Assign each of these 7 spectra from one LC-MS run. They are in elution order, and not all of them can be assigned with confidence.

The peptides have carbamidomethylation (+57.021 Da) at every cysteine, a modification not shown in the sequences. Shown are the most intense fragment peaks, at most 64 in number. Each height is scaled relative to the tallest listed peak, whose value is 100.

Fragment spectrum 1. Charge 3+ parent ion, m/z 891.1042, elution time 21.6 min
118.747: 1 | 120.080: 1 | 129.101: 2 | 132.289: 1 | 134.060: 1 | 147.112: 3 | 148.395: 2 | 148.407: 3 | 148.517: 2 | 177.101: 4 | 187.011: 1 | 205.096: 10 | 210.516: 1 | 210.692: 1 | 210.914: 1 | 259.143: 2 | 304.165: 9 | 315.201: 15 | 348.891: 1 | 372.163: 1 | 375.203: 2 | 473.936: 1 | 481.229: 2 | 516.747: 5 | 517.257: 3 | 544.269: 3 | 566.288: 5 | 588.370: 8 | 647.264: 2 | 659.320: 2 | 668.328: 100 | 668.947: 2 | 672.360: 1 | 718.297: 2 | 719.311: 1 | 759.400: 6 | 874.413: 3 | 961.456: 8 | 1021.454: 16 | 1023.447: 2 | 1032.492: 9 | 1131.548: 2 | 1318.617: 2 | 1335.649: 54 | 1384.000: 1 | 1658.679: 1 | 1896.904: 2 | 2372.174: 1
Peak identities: none
Candidate: no confident match

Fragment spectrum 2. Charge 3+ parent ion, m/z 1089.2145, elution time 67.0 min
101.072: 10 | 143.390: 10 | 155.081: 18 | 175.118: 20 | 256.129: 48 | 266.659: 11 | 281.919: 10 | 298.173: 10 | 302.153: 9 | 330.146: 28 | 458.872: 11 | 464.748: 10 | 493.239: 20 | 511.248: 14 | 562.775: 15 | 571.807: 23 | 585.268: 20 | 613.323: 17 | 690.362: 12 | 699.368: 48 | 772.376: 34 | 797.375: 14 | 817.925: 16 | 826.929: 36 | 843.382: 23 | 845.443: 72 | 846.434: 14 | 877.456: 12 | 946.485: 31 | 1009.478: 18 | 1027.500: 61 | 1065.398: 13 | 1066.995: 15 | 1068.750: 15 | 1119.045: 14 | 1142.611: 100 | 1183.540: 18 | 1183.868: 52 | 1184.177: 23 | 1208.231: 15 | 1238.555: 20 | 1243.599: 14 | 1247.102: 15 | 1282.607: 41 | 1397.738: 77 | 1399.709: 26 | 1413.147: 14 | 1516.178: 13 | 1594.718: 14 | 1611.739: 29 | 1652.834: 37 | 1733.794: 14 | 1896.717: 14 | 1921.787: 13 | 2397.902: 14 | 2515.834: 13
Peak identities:
y1 175.118
y8 845.443
y9 946.485
y11 1142.611
y11²⁺ 571.807
y14 1397.738
y14²⁺ 699.368
y17 1652.834
y17²⁺ 826.929
y18²⁺ 877.456
y23²⁺ 1119.045
b7 772.376
b10 1027.500
b11²⁺ 562.775
b13 1282.607
b16 1611.739
y9-H2O²⁺ 464.748
y12-H2O²⁺ 613.323
y14-H2O²⁺ 690.362
y17-H2O²⁺ 817.925
b10-H2O 1009.478
b16-NH3 1594.718
b16-H2O²⁺ 797.375
internal-PG 155.081
internal-TPG 256.129
internal-TPV 298.173
internal-TPM 330.146
internal-PGTPGT 511.248
internal-PGTPMT 585.268
imm Q 101.072
Candidate: KVEGQETPGTPGTPMTPGTPGTPVTPSTGQSLR at M+2 [probable, 90%]
Mods: none; Calculated monoisotopic mass: 3262.6140 Da; Bonds covered: 11 of 32

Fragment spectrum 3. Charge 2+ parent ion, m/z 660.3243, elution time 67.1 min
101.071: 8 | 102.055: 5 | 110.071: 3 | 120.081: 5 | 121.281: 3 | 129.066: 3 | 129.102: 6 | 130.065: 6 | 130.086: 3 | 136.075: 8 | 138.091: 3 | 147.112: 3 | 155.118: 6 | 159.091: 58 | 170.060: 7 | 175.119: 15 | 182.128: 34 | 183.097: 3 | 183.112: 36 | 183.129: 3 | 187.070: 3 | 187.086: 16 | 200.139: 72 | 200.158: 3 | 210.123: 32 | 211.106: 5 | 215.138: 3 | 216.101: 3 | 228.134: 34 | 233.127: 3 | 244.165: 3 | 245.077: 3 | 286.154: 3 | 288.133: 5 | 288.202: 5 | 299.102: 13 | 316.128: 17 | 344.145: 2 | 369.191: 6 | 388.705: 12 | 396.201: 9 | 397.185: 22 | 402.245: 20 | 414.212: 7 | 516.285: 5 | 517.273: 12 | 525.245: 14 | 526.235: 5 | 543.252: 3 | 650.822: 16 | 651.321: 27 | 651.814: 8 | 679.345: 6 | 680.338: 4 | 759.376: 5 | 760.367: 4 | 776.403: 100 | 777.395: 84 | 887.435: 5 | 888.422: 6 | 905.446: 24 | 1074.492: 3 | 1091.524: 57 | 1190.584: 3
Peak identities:
y1 175.119
y2 288.202
y3 402.245
y4 516.285
y5 679.345
y6 776.403
y6²⁺ 388.705
y7 905.446
y8 1091.524
y9 1190.584
b2 228.134
b3 414.212
b4 543.252
y6-NH3 759.376
y7-H2O 887.435
y7-NH3 888.422
y8-NH3 1074.492
b2-H2O 210.123
b2-NH3 211.106
b3-H2O 396.201
b3-NH3 397.185
b4-H2O 525.245
a1 101.071
a2 200.139
parent-H2O²⁺ 650.822
parent-NH3²⁺ 651.321
internal-VW 286.154
internal-WE-CO 288.133
internal-WE 316.128
imm E 102.055
imm Y 136.075
imm W 159.091
Candidate: QVWEPYNNLR at M+1 [probable, 90%]
Mods: none; Calculated monoisotopic mass: 1317.6466 Da; Bonds covered: 9 of 9

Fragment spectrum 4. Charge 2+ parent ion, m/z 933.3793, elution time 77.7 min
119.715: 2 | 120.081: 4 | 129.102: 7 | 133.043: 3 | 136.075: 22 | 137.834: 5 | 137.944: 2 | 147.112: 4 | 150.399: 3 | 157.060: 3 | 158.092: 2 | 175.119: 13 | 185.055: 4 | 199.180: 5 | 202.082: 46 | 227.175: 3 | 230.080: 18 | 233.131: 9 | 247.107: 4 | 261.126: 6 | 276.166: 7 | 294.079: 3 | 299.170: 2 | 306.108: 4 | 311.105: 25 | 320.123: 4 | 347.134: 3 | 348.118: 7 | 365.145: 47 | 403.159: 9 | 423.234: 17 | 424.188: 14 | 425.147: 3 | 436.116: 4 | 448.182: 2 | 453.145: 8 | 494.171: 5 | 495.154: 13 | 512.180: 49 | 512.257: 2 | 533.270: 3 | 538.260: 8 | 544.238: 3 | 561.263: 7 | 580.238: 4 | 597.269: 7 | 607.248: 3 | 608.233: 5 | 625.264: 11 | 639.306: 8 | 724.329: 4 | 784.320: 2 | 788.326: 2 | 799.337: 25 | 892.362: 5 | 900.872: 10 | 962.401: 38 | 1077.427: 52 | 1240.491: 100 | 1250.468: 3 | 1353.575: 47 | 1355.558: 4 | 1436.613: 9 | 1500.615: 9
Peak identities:
y1 175.119
y2 276.166
y3 423.234
y4 538.260
y5 639.306
y6 799.337
y7 962.401
y8 1077.427
y9 1240.491
y10 1353.575
y11 1500.615
b2 202.082
b3 365.145
b4 512.180
b5 625.264
b6 788.326
y1-NH3 158.092
y11-CH4SO 1436.613
b2-NH3 185.055
b3-H2O 347.134
b3-NH3 348.118
b4-CH4SO 448.182
b4-H2O 494.171
b4-NH3 495.154
b5-CH4SO 561.263
b5-H2O 607.248
b5-NH3 608.233
b6-CH4SO 724.329
a5 597.269
parent-CH4SO²⁺ 900.872
internal-M(ox)I-CO 233.131
internal-M(ox)I 261.126
internal-YM(ox) 311.105
internal-YM(ox)I 424.188
internal-NYM(ox) 425.147
imm F 120.081
imm C(cam) 133.043
imm Y 136.075
Candidate: SNYM(ox)IYDYCTDFTR at M+1 [secure, 99%]
Mods: oxidation on M4; Calculated monoisotopic mass: 1863.7444 Da; Bonds covered: 12 of 13

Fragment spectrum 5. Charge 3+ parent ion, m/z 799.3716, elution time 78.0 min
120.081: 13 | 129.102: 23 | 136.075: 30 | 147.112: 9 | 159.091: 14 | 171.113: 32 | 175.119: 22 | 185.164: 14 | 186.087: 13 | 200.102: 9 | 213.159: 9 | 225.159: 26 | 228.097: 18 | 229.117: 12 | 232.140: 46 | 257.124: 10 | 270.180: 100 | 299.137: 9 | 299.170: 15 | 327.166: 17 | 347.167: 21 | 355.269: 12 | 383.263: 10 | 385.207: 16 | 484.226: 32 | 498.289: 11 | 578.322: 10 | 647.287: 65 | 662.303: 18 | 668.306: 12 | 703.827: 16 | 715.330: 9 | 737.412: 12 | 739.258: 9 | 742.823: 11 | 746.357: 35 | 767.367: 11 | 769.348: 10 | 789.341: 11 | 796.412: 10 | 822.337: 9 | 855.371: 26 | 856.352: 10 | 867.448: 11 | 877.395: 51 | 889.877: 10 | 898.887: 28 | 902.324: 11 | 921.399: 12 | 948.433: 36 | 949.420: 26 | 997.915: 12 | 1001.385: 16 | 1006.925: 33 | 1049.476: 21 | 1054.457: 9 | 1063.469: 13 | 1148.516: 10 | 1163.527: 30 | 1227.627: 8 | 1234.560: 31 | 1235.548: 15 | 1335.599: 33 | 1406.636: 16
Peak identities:
y1 175.119
y2 232.140
y3 347.167
y4 484.226
y5 647.287
y6 746.357
y7 877.395
y8 948.433
y9 1049.476
y10 1163.527
y11 1234.560
y12 1335.599
y12²⁺ 668.306
y13 1406.636
y13²⁺ 703.827
y14²⁺ 769.348
y16²⁺ 855.371
y17²⁺ 898.887
y19²⁺ 1006.925
y20²⁺ 1063.469
b2 171.113
b3 270.180
b4 383.263
b5 498.289
y15-NH3²⁺ 789.341
y17-H2O²⁺ 889.877
y19-H2O²⁺ 997.915
y20-H2O²⁺ 1054.457
a4 355.269
internal-VL-CO 185.164
internal-AN 186.087
internal-VL 213.159
internal-LD 229.117
internal-GVLD 385.207
imm Y 136.075
Candidate: LGVLDTSN(deam)GMATANTAMVYHDGR at M+1 [probable, 90%]
Mods: deamidation on N8; Calculated monoisotopic mass: 2394.0944 Da; Bonds covered: 20 of 22

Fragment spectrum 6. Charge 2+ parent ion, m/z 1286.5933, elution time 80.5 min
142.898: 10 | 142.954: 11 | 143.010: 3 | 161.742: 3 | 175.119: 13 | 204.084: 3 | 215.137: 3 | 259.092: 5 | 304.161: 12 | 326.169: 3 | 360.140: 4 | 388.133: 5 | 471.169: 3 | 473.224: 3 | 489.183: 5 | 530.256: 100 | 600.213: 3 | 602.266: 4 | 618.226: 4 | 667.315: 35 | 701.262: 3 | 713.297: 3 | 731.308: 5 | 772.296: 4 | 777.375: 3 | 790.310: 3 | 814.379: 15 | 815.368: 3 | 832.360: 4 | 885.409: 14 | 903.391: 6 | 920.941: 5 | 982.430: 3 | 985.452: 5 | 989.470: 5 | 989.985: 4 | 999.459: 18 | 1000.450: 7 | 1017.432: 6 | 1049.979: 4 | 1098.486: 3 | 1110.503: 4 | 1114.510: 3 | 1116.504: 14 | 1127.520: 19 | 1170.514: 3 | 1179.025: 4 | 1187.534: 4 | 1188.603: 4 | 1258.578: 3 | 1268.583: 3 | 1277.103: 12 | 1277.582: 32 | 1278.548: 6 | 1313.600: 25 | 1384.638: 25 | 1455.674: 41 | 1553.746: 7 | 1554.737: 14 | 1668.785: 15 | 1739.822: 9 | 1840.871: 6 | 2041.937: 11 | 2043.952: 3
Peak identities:
y1 175.119
y2 304.161
y4 530.256
y5 667.315
y6 814.379
y8 999.459
y9 1127.520
y10 1313.600
y11 1384.638
y12 1455.674
y13 1554.737
y14 1668.785
y15 1739.822
y16 1840.871
y16²⁺ 920.941
y17²⁺ 985.452
y18²⁺ 1049.979
y19²⁺ 1114.510
y20²⁺ 1179.025
b2 215.137
b4 473.224
b5 602.266
b6 731.308
b7 832.360
b8 903.391
b9 1017.432
b10 1116.504
b11 1187.534
b12 1258.578
b18 2041.937
y8-NH3 982.430
y9-NH3 1110.503
b3-H2O 326.169
b6-H2O 713.297
b10-H2O 1098.486
b11-NH3 1170.514
parent-NH3²⁺ 1277.582
internal-EE 259.092
internal-TEE 360.140
internal-EEE 388.133
internal-TEEE 489.183
Candidate: ITEEEETANVAAWQNAFHPEER at M+1 [secure, 99%]
Mods: none; Calculated monoisotopic mass: 2570.1674 Da; Bonds covered: 18 of 21; Taxon: Marchantia polymorpha

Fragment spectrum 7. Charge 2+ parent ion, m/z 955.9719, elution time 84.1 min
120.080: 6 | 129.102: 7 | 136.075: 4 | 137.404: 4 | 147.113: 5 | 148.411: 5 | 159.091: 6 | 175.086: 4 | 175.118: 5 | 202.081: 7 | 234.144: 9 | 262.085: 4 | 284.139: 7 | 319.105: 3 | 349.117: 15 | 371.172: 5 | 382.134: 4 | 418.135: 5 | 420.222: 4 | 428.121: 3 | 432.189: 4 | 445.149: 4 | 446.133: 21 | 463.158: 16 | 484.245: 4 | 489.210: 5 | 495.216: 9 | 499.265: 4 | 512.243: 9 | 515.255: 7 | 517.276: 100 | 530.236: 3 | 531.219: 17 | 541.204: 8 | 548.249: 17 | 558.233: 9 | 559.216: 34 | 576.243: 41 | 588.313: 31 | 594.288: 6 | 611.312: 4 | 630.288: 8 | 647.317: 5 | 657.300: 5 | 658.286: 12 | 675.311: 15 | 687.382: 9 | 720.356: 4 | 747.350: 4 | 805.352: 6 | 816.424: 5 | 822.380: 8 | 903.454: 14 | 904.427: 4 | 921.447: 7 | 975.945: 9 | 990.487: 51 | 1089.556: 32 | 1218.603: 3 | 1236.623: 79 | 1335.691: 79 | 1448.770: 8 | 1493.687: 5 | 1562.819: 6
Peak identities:
y1 147.113
y2 234.144
y3 420.222
y4 517.276
y5 588.313
y6 687.382
y7 816.424
y8 903.454
y9 990.487
y10 1089.556
y11 1236.623
y12 1335.691
y13 1448.770
y14 1562.819
b3 202.081
b4 349.117
b5 463.158
b6 576.243
b7 675.311
b8 822.380
b9 921.447
y1-H2O 129.102
y4-H2O 499.265
y11-H2O 1218.603
b5-H2O 445.149
b5-NH3 446.133
b6-CH4SO 512.243
b6-H2O 558.233
b6-NH3 559.216
b7-CH4SO 611.312
b7-H2O 657.300
b7-NH3 658.286
b8-NH3 805.352
b9-NH3 904.427
a6 548.249
a7 647.317
internal-M(ox)N 262.085
internal-PW 284.139
internal-GM(ox)N 319.105
internal-PWS 371.172
internal-GM(ox)NI 432.189
imm F 120.080
imm W 159.091
Candidate: SGGM(ox)NIVFVSSEVAPWSK [secure, 99%]
Mods: oxidation on M4; Calculated monoisotopic mass: 1909.9244 Da; Bonds covered: 15 of 17; Taxon: Marchantia polymorpha

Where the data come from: Source species: Marchantia polymorpha. The digesting enzyme was trypsin. Spectra were recorded on Q Exactive Plus using HCD fragmentation.